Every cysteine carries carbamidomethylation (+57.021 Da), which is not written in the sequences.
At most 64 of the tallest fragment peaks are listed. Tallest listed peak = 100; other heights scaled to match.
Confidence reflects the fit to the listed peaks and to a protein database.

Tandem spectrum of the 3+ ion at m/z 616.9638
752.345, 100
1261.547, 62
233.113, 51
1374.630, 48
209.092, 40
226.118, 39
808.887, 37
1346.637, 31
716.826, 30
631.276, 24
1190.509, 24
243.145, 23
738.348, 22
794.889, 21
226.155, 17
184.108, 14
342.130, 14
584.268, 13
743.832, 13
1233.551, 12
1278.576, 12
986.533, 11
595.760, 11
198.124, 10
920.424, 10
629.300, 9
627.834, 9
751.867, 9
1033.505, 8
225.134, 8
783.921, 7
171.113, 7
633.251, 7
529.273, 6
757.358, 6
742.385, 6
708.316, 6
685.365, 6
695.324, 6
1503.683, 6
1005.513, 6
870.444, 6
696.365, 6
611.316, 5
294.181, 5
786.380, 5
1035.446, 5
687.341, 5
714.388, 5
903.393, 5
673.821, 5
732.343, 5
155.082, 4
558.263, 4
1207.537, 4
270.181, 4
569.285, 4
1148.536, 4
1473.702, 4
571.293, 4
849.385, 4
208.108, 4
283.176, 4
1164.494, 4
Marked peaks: 233.113 is y2, 243.145 is b2, 584.268 is b5, 716.826 is b13++, 1503.683 is b14, 752.345 is b14++, 808.887 is b15++, 225.134 is b2-H2O, 226.118 is b2-NH3, 708.316 is b13-NH3++, 743.832 is b14-NH3++, 342.130 is internal-PED, 633.251 is internal-PEDYQ
Proposed peptide: NKPEDYQGGRTGEAIVD
Assignment confidence: very likely
Could also be: none found
Modifications: none
Calculated mass: 1847.8650 Da
Backbone bonds with an ion: 5 of 16
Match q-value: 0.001
Protein's organism: Mus musculus
Measured neutral mass: 1847.870 Da
Order not fixed by the main ion series: N1-K2, P3-D5, Y6-E13, V16-D17

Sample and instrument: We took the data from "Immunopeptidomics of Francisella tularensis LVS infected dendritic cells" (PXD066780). Measurement was carried out with no protease digestion. For these measurements the instrument was Q Exactive.